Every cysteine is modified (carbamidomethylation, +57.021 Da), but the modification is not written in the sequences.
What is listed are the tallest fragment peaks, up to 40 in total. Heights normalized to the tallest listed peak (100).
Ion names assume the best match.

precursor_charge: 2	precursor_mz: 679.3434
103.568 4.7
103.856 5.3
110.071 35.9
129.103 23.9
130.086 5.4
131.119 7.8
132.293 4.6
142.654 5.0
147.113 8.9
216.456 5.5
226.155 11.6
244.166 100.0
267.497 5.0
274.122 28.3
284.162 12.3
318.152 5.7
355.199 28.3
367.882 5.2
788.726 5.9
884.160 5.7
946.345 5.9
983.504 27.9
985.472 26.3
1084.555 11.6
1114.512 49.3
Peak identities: {"y1": 147.11, "y2": 244.17, "y8": 983.50, "y9": 1084.56, "b2": 274.12, "b8": 985.47, "b9": 1114.51, "y1-H2O": 129.10, "y1-NH3": 130.09, "y2-H2O": 226.16, "y3-H2O": 355.20}
Proposed sequence: LCTPLREDEPK
How sure: 99%
Calculated mass: 1356.6708 Da
Cleavages seen: 5 of 10
From protein: Glutamyl-tRNA(Gln) amidotransferase subunit C (gatC, O25626)
Protein's organism: Helicobacter pylori
Measured neutral mass: 1356.672 Da

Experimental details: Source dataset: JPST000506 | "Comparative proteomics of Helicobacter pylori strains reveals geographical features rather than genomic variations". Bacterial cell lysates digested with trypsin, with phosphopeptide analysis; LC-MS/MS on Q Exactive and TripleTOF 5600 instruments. The sample: organism: Helicobacter pylori. Proteins were subjected to digestion with trypsin.